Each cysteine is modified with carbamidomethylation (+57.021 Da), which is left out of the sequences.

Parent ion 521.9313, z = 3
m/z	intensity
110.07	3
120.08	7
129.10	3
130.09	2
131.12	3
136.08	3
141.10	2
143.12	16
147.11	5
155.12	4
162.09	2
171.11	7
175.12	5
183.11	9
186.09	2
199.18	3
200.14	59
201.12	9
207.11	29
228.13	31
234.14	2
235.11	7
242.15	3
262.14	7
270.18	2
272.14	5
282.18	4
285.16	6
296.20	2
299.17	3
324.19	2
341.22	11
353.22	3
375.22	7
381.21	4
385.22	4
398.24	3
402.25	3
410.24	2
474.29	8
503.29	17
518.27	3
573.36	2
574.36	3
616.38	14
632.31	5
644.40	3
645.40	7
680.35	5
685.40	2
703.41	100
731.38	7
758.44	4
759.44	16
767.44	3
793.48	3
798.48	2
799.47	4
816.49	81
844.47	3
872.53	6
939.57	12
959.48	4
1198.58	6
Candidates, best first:
1. SFLQEDIVNHFSK	0.90
Mods: none | Elemental formula: C71H106N18O22 | Theoretical neutral mass: 1562.7729 Da | Share of listed intensity explained: 14% | Cleavages seen: 8 of 12 | Source protein: Serine/threonine-protein phosphatase 2A activator (g.17393, A0A1B6EL82) | Location: 234-246 | Measured neutral mass: 1562.772 Da | Order taken from the database: S1-F2, L3-D6
Identified fragments:
110.07  imm(H)
120.08  imm(F)
129.10  y1-H2O+
130.09  y1-NH3+
147.11  y1+
207.11  a2+
234.14  y2+
235.11  b2+
381.21  y3+
518.27  y4+
632.31  y5+
731.38  y6+
844.47  y7+
1198.58  y10-H2O+
Likely also present: GLLNAVVIDK/2 at m/z 521.32, with b2+ 171.11, y2+ 262.14, y3+ 375.22, b4+ 398.24, y4+ 474.29, y5+ 573.36, y6+ 644.40, y7+ 758.44

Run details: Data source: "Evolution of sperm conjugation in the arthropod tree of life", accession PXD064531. Recorded for this sample: organism: Cuerna striata; material: spermatostyles (pooled from several males); extract: SDS-PAGE gel slice, in-gel tryptic digest; fraction: gel slice 3. Proteolysis: trypsin. Measurements were performed with Orbitrap Fusion Lumos as the instrument.